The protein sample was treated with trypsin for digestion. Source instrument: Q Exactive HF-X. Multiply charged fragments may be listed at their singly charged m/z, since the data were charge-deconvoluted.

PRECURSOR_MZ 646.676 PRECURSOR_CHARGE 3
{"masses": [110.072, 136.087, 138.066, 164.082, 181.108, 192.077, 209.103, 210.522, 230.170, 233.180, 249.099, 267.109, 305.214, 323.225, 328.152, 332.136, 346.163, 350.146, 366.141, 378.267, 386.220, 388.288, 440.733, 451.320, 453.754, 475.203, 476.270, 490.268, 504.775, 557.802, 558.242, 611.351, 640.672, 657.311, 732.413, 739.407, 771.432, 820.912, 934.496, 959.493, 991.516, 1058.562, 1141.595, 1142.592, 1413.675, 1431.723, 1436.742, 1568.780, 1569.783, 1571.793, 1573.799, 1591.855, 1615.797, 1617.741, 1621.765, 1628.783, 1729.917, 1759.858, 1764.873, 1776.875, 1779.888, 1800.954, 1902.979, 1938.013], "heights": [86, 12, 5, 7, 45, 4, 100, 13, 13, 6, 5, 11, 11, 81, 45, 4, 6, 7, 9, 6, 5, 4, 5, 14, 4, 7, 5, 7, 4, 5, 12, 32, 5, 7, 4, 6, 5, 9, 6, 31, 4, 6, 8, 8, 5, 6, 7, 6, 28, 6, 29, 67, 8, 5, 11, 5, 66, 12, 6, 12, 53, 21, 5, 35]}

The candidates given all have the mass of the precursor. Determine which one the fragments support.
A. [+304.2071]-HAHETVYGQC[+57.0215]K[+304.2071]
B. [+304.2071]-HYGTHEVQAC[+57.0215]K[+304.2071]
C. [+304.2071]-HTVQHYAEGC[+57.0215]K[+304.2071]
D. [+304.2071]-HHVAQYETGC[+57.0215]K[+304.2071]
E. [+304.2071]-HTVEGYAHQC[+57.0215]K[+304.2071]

Chosen: A ([+304.2071]-HAHETVYGQC[+57.0215]K[+304.2071]).

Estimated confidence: confident
Peak annotations: y1 +K[+304.2071] (451.320); y2 +C[+57.0215] (611.351); y3 +Q (739.407); y5 +YG (959.493); y6 +V (1058.562); b5 2+ (440.733); b6 2+ +V (490.268); b7 +Y (1142.592); y7-H2O (1141.595); prec-H2O 3+ (640.672); prec (1938.013); imm(H) (110.072); intact tag (305.214)